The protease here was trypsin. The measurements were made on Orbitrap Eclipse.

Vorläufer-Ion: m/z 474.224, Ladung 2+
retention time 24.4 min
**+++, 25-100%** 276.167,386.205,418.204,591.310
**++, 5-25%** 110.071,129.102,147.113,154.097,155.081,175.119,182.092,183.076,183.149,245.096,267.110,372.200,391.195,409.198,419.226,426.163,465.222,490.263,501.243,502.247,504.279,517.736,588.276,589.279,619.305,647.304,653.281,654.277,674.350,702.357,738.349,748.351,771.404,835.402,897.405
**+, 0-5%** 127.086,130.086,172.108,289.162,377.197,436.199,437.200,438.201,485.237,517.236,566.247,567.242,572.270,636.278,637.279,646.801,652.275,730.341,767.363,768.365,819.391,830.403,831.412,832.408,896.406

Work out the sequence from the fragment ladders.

The precursor is at m/z 474.224, its charge is 2+, and its neutral mass is 946.433 Da.

y series read C-terminus first; origin at water plus a proton (19.018):
y1 175.119: +156.101 = R
y2 276.167: +101.048 = T
y3 391.195: +115.028 = D
y4 504.279: +113.084 = L/I
y5 619.305: +115.026 = D
y6 748.351: +129.046 = E
y7 819.391: +71.040 = A
Difference between MH+ and the last y ion: 128.05 = Q

Record: peptide QAEDIDTR, matched; mass 946.436 Da, calculated. Telling L from I takes more than these masses.

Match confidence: 99%
Peaks accounted for: 172.108 = a2+ | 175.119 = y1+ | 182.092 = b2-H2O+ | 183.076 = b2-NH3+ | 276.167 = y2+ | 391.195 = y3+ | 426.163 = b4-H2O+ | 465.222 = precursor-H2O++ | 504.279 = y4+ | 619.305 = y5+ | 654.277 = b6-H2O+ | 730.341 = y6-H2O+ | 748.351 = y6+ | 819.391 = y7+
Likely also present: LPM[Oxidation]TAGSGAK/2 at m/z 474.74, with 147.113 = y1+ | 419.226 = y5+ | 490.263 = y6+ | 591.310 = y7+ | 738.349 = y8+ | 835.402 = y9+